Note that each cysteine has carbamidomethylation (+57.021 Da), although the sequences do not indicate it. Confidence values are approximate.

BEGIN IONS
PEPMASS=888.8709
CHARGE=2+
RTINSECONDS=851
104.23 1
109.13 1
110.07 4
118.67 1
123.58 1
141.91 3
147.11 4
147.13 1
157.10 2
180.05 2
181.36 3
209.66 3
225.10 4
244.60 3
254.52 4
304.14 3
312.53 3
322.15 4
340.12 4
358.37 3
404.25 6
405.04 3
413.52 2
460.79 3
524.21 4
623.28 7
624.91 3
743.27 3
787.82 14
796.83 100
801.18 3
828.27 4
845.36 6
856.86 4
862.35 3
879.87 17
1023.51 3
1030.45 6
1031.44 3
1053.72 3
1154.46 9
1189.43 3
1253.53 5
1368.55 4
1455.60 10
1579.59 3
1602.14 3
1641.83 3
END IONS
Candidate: SPHSDVGCSSDEDGTVK
Certainty: 0.99
Mods: only the fixed ones
Intensity explained: 71%
Backbone bonds with an ion: 8 of 16
Observed mass: 1775.727 Da
What each peak is: 147.11 y1, 404.25 y4, 1154.46 y11, 1253.53 y12, 1368.55 y13, 1455.60 y14, 796.83 y15++, 845.36 y16++, 322.15 b3, 524.21 b5, 623.28 b6, 787.82 y15-H2O++, 304.14 b3-H2O, 157.10 a2, 879.87 parent-H2O++, 225.10 int(HS), 340.12 int(HSD), 110.07 imm(H)

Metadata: Sample conditions: run type: standard. Fragmentation technique: HCD. Source: synthetic peptides.